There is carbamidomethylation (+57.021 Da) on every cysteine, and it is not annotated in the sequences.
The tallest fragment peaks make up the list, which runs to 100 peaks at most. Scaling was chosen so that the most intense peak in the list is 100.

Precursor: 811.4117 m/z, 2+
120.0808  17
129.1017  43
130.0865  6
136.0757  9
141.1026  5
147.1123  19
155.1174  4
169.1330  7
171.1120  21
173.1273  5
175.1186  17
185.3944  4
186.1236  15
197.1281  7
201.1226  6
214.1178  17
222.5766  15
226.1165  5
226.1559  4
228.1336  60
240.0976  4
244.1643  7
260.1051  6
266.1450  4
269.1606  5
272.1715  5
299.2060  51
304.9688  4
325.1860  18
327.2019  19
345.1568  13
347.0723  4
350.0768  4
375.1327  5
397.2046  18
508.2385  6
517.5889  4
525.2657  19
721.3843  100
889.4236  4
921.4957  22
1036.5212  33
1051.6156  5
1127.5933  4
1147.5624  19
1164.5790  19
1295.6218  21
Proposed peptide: IGGVMQDSLPVQSYK
Assignment confidence: 99%
Modifications: none | Molecular formula: C71H116N18O23S | Monoisotopic mass: 1620.8181 Da | Matched intensity: 80% | Bond coverage: 10 of 14 | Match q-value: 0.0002 | Species: Mus musculus | Measured neutral mass: 1620.809 Da
Marked peaks: y1+ at 147.1123, y3+ at 397.2046, y4+ at 525.2657, y6+ at 721.3843, y8+ at 921.4957, y9+ at 1036.5212, y10+ at 1164.5790, y11+ at 1295.6218, b2+ at 171.1120, b3+ at 228.1336, b4+ at 327.2019, y1-H2O+ at 129.1017, y1-NH3+ at 130.0865, y4-NH3+ at 508.2385, y10-NH3+ at 1147.5624, a4+ at 299.2060, int. PV-CO at 169.1330, int. SL-CO at 173.1273, int. PV at 197.1281, int. SL at 201.1226, int. GGV at 214.1178, int. MQ at 260.1051, int. PVQ at 325.1860, int. GGVM at 345.1568, int. MQD at 375.1327, imm Y at 136.0757

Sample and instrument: The origin of the sample is Mus musculus. Conditions of this sample: material: male germ cells; fraction: fraction 3. Digestion protease: trypsin. MS2 spectra: HCD, acquired on Q Exactive HF.